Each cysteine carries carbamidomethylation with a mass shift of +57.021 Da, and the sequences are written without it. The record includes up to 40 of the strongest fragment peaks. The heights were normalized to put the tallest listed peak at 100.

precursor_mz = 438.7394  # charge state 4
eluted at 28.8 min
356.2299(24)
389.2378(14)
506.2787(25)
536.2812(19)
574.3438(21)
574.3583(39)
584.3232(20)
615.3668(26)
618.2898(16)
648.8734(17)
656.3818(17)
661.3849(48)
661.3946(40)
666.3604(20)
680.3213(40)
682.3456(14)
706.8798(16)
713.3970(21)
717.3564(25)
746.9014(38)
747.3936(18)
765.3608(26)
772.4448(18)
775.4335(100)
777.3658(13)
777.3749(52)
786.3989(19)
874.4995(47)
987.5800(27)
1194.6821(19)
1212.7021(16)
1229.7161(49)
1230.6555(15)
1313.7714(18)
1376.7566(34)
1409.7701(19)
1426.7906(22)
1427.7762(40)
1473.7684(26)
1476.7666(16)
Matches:
* IFDM[+15.9949]GGKLVNSGKLEK [0.99]
Chemical formula: C77H130N20O24S
Precursor error: -0.1 ppm
Bond coverage: 9 of 15
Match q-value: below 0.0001
Source protein: T9SS C-terminal target domain-containing protein (D1632_11050, A0A3M7LD22)
Position in protein: 933-948
Organism: Chryseobacterium nematophagum
Order not fixed by the main ion series: I1-D3, G5-K7, G12-K13, E15-K16
Peak annotations:
m/z 356.2299: internal GGKL
m/z 389.2378: y3
m/z 574.3583: y5
m/z 615.3668: y12^2+
m/z 661.3849: y6
m/z 682.3456: b13^2+
m/z 765.3608: b7
m/z 775.4335: y7
m/z 874.4995: y8
m/z 987.5800: y9
m/z 1212.7021: y12-NH3
m/z 1229.7161: y12
m/z 1376.7566: y13
m/z 1427.7762: y14-CH4SO
m/z 1473.7684: y14-H2O
m/z 1476.7666: b14

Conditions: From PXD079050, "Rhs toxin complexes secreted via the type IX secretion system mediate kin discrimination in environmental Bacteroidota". The sample was prepared from Chryseobacterium nematophagum. Protease used: trypsin. The experiment used timsTOF HT as its mass spectrometer.